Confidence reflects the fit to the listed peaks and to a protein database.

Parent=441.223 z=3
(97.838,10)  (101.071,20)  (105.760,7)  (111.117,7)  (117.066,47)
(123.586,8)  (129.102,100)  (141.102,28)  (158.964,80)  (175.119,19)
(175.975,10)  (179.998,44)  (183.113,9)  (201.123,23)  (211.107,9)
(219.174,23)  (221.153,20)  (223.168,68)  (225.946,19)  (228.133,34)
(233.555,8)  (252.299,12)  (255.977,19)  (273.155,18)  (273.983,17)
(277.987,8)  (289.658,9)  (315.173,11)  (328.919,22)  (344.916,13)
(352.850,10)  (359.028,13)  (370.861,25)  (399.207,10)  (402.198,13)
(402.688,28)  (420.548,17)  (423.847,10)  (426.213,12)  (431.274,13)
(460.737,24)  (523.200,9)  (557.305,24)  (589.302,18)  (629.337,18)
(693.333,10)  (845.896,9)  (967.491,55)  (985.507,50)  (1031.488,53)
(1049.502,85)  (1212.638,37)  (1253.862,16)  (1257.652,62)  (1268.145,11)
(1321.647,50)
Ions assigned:
imm. Q: 101.07
a1: 117.07
y1: 175.12
b2: 273.16
y4++: 289.66
b3: 402.20
y6-NH3++: 402.69
y3: 431.27
y7++: 460.74
y9-CH4SO++: 557.31
y9++: 589.30
y5-CH4SO: 629.34
y5: 693.33
y8-CH4SO: 985.51
y8-H2O: 1031.49
y8: 1049.50
prec: 1321.65
Best match: [Carbamidomethyl]-SKEVQDM[Oxidation]QKR
Reliability: 65%
Close rivals: SK[Carbamidomethyl]EVQDM[Oxidation]QKR (10%); other (25%)

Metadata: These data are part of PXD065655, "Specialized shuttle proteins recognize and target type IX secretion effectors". Species of origin: Flavobacterium johnsoniae. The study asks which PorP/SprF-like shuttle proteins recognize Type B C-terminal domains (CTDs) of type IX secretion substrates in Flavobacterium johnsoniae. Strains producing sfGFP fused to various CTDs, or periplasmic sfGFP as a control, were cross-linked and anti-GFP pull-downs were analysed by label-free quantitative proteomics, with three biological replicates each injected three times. Conditions of this sample: strain: CJ1827 (streptomycin-resistant derivative of ATCC 17061); material: cell lysate; medium: Casitone Yeast Extract (CYE); extract: anti-GFP co-immunoprecipitation after DSSO cross-linking. Peptides were produced with trypsin as the protease. Acquired on Q Exactive Plus. Peaks come from MaxQuant's processed lists, in which most multiply charged fragments are given as 1+.